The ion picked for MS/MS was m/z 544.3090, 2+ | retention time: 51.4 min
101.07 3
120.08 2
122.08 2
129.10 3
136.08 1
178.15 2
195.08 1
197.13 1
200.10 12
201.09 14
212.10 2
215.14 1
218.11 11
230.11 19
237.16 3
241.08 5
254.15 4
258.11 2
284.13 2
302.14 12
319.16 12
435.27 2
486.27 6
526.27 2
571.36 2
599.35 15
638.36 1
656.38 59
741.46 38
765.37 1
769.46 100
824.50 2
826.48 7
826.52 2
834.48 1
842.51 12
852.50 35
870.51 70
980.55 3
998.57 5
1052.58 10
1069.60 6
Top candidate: RLSELGITQA
Certainty: 99%
PTMs: none
Calculated monoisotopic mass: 1086.6033 Da
Precursor mass error: +0.1 ppm
Share of listed intensity explained: 88%
Bond coverage: 6 of 9
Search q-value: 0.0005
Taxon: Homo sapiens
Order taken from the database: R1-E4
Assigned peaks:
ion	m/z
b7	769.46
b8	870.51
b6	656.38
a7	741.46
b8-H2O	852.50
int TQ	230.11
b5	599.35
y2-NH3	201.09
y2-H2O	200.10
a8	842.51
y3-NH3	302.14
y3	319.16
y2	218.11
b4	486.27
b9	998.57
imm. Q	101.07
b9-H2O	980.55
int TQ-H2O	212.10
a5	571.36
int IT-H2O	197.13
b6-H2O	638.36
int IT	215.14

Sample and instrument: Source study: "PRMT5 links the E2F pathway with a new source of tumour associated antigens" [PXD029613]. Sample from Homo sapiens. HLA class I complexes immunoprecipitated with W6/32 antibody, eluted with acetic acid, peptides separated on ProSwift RP-1S into two pooled fractions (even/odd), label-free, Orbitrap Fusion Lumos. Sample conditions: strain: HCT116; material: colon cancer cells. These peptides were analyzed without prior protease digestion. Measured on Orbitrap Fusion Lumos.